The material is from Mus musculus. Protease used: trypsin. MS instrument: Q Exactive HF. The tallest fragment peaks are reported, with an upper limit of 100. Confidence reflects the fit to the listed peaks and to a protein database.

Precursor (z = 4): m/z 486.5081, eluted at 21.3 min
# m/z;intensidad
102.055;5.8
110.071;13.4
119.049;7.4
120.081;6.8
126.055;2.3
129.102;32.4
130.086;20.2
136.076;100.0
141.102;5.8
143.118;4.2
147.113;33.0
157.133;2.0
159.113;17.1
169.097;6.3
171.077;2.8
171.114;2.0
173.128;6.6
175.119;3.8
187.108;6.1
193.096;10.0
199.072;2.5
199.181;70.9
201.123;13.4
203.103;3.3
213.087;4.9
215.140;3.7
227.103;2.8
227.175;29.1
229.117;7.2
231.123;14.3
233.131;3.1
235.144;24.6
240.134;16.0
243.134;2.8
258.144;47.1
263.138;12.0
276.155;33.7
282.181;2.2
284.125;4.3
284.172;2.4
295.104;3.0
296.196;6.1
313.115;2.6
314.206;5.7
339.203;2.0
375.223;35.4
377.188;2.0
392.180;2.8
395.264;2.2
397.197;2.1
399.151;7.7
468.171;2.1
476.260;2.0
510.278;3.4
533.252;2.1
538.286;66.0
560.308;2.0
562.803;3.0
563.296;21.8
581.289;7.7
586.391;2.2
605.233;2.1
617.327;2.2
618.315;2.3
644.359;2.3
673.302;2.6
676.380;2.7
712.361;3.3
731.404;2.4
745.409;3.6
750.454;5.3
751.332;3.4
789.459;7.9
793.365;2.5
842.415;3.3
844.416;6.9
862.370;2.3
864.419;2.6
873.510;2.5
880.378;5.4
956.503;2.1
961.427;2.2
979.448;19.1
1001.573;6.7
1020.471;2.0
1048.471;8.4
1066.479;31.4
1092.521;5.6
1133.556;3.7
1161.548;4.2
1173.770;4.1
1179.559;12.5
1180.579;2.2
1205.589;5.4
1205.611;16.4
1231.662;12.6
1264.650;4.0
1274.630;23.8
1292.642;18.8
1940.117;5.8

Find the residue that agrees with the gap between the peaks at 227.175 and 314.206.
The gap equals 87.031 and corresponds to serine (S), which has a residue mass of 87.032.

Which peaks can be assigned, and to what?
147.113 y1 +K
276.155 y2 +E
375.223 y3 +V
538.286 y4 +Y
227.175 b2 +IL
314.206 b3 +S
510.278 b9^2
1205.611 b11 +AD
1292.642 b12 +S
129.102 y1-H2O
130.086 y1-NH3
258.144 y2-H2O
296.196 b3-H2O
395.264 b4-H2O
789.459 b7-H2O
1274.630 b12-H2O
199.181 a2
1264.650 a12
159.113 int(SV-CO)
169.097 int(SV-H2O)
173.128 int(LS-CO)
187.108 int(SV)
201.123 int(LS)
213.087 int(PD)
229.117 int(VE)
235.144 int(YV-CO)
263.138 int(YV)
284.125 int(PDA)
392.180 int(YVE)
399.151 int(PDAD)
102.055 immonium E
110.071 immonium H
136.076 immonium Y

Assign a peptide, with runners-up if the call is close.
ILSVEKHPDADSLYVEK
Posterior probability: 99%
Close rivals: -

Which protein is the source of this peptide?
Tyrosine--tRNA ligase, cytoplasmic (Yars1, Q91WQ3), residues 375 to 391.

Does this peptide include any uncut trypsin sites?
1, C-terminal to K6.

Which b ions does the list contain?
b2, b3, b9, b11 and b12.

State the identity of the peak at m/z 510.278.
That peak, m/z 510.278, is b9^2: the first 9 residues (ILSVEKHPD), charge 2+.